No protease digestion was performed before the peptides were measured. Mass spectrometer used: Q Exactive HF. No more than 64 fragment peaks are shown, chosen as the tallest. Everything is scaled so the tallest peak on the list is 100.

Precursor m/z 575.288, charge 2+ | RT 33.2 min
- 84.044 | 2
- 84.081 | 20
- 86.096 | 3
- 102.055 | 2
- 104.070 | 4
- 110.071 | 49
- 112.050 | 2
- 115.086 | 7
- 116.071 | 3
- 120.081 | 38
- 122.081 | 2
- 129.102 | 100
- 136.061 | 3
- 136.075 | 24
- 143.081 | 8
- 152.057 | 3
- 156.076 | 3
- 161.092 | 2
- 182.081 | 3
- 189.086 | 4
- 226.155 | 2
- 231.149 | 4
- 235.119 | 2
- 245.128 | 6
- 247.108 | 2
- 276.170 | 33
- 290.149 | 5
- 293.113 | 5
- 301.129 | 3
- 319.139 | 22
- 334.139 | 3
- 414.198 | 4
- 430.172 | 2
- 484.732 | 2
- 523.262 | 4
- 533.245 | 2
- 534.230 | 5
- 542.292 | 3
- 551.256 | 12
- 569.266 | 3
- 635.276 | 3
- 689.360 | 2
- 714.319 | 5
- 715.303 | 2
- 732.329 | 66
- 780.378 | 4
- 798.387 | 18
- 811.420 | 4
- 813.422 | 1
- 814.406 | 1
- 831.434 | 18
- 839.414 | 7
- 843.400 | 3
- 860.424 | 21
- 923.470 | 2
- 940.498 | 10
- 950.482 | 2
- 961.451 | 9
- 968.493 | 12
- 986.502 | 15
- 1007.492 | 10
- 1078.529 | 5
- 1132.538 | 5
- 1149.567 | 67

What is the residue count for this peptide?
10 residues long.

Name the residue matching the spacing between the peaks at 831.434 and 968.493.
Gap 137.059: histidine (H), residue mass 137.059.

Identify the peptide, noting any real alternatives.
AAFKPTSQHY 99%

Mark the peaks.
y1 182.081, y2 319.139, y4 534.230, y5 635.276, y6 732.329, y7 860.424, y8 1007.492, y9 1078.529, b2 143.081, b3 290.149, b8 831.434, b9 968.493, y2-H2O 301.129, y3-NH3 430.172, y6-H2O 714.319, y6-NH3 715.303, y7-NH3 843.400, b8-H2O 813.422, b8-NH3 814.406, b9-H2O 950.482, a2 115.086, a9 940.498, prec 1149.567, internal TS-CO 161.092, internal TS 189.086, internal KP 226.155, internal FK 276.170, internal PTSQ 414.198, internal PTSQH 551.256, imm. Q-NH3 84.044, imm. K-NH3 84.081, imm. H 110.071, imm. F 120.081, imm. Y 136.075

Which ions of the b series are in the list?
b2, b3, b8 and b9.

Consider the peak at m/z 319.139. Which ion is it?
The peak at m/z 319.139 belongs to y2, i.e. the last 2 residues (HY), charge 1+.